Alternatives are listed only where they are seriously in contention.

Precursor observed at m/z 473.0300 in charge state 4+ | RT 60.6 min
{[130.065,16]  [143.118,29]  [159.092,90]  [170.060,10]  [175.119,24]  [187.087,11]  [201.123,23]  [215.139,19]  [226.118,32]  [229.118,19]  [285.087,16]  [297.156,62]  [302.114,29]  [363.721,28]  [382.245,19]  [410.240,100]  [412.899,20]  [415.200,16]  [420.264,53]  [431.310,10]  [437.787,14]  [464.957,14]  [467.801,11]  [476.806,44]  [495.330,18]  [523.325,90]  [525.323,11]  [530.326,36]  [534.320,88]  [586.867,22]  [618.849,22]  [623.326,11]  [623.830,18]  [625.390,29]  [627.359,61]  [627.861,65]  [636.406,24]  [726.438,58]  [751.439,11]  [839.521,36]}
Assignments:
  175.119 y1
  431.310 y3
  625.390 y5
  726.438 y6
  363.721 y6++
  839.521 y7
  420.264 y7++
  476.806 y8++
  534.320 y9++
  627.359 y10++
  226.118 b2
  297.156 b3
  410.240 b4
  523.325 b5
  636.406 b6
  467.801 y8-H2O++
  618.849 y10-NH3++
  382.245 a4
  495.330 a5
  201.123 DI-CO internal
  215.139 LT internal
  229.118 DI internal
  302.114 WD internal
  415.200 IWD internal
  159.092 immonium W
  627.861 y10++ isotope
Leading candidate: PQAIIIWDILTGHKKR
Probability correct: 0.90
Mass error: -7.3 ppm | From protein: Eukaryotic translation initiation factor 3 subunit B (EIF3B, P55884) | Protein positions: 401-416 | Stretches of unproven order: P1-Q2, G12-H13

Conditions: This one is from Homo sapiens. Spectra were acquired by HCD fragmentation.